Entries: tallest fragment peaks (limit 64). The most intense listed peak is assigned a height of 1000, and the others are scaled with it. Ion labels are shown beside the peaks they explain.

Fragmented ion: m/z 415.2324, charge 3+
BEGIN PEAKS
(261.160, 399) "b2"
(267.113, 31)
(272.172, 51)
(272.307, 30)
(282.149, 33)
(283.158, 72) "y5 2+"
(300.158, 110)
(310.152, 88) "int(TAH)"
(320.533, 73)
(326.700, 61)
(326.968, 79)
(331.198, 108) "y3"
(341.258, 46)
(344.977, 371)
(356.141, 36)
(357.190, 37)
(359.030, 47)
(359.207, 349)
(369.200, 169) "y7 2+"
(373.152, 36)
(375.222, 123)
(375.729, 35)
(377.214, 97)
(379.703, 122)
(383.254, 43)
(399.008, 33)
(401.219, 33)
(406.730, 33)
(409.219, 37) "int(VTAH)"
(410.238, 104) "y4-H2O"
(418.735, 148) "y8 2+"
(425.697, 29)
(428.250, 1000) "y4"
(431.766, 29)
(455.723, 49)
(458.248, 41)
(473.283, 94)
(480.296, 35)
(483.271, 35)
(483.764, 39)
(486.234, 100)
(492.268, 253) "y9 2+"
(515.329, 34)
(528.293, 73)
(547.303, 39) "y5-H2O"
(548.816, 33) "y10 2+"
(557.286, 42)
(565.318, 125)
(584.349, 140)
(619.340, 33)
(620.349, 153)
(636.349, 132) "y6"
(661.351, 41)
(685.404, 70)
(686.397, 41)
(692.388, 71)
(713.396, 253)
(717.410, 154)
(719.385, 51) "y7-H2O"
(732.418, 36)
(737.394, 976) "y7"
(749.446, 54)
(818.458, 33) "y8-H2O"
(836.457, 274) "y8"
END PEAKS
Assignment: FLFVTAHPPSK (99%)
Modified residues: none
Molecular formula: C61H90N14O14
Mass error: -0.6 ppm
Matched intensity: 52%
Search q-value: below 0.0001
Protein match: Methyltransferase domain-containing protein (MXAN_6881, Q1CX77)
Taxon: Myxococcus xanthus
Observed mass: 1242.675 Da

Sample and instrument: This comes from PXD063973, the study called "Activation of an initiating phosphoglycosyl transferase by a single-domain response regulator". Derived from Myxococcus xanthus DK 1622. Sample conditions: strain: DK1622 background; material: cells. Peptides were produced with trypsin as the protease. Fragment spectra were generated by HCD and measured on Orbitrap Exploris 480.